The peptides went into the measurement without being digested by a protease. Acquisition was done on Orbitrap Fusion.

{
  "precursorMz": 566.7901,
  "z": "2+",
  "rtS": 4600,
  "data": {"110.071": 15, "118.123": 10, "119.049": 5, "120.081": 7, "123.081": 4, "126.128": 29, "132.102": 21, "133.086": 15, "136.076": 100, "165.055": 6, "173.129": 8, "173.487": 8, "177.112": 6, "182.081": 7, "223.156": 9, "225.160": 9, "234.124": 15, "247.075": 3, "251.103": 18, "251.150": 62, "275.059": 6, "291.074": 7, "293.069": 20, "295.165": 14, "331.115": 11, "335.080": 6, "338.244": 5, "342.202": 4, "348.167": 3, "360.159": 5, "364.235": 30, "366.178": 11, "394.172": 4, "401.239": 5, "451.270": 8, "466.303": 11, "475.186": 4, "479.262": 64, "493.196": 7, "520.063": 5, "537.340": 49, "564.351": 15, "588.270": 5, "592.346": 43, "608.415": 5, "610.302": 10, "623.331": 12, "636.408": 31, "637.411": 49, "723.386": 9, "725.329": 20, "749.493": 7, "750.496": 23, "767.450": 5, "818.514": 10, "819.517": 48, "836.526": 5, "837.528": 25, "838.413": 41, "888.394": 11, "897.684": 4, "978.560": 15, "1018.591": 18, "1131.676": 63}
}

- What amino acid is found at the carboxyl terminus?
  Residue: leucine or isoleucine (L/I).

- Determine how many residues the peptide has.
  9 residues.

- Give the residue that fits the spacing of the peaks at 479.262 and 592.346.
  The interval measures 113.084 and matches leucine or isoleucine (L/I), residue mass 113.084.

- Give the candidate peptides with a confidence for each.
  IHIDIMDYI 0.99

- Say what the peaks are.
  {"110.071": "imm. H", "132.102": "y1", "136.076": "imm. Y", "223.156": "a2", "251.150": "b2", "295.165": "y2", "342.202": "internal-IDI", "360.159": "internal-DIM", "364.235": "b3", "366.178": "internal-HID", "451.270": "a4", "475.186": "internal-DIMD", "479.262": "b4", "564.351": "a5", "592.346": "b5", "723.386": "b6", "838.413": "b7"}

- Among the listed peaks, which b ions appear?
  b2, b3, b4, b5, b6 and b7.

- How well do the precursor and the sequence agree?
  Theoretical m/z 566.7890; mass error +2.0 ppm.

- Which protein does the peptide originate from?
  Coatomer subunit beta (COPB1, P53618), residues 822 to 830.

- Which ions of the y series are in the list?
  y1 and y2.